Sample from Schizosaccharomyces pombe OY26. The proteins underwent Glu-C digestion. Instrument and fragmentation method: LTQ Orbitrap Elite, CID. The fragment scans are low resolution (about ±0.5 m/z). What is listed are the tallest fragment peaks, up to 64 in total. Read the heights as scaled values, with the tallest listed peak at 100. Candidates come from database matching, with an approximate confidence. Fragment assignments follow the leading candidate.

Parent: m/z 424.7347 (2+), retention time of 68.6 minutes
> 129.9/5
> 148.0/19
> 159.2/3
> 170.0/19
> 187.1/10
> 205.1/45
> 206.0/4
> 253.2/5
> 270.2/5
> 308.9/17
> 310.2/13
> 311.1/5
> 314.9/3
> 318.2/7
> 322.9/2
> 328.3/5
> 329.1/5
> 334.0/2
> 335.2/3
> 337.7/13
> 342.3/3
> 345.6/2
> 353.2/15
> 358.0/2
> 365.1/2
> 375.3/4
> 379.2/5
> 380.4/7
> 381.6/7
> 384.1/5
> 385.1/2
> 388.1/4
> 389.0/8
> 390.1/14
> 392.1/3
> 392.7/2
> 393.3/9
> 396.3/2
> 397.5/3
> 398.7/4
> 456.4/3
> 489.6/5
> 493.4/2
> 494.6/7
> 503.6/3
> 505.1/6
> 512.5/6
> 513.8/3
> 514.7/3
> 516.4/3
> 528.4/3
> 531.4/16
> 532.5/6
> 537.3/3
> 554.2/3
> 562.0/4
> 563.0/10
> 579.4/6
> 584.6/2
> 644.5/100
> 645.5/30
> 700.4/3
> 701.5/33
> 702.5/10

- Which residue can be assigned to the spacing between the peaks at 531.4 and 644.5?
  The distance between the peaks is 113.1, which fits the residue mass of leucine or isoleucine (L/I), 113.1.

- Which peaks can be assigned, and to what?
  148.0	y(1)
205.1	y(2)
318.2	y(3)
579.4	y(5)
270.2	b(2)
531.4	b(4)
644.5	b(5)
701.5	b(6)
187.1	y(2)-H2O
253.2	b(2)-NH3
532.5	b(4) isotope
645.5	b(5) isotope
702.5	b(6) isotope

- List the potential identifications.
  IRNFLGE (0.95)

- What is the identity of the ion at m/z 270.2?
  Peak m/z 270.2 -> b(2): the first 2 residues (IR), charge 1+.

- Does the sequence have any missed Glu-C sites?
  None were missed.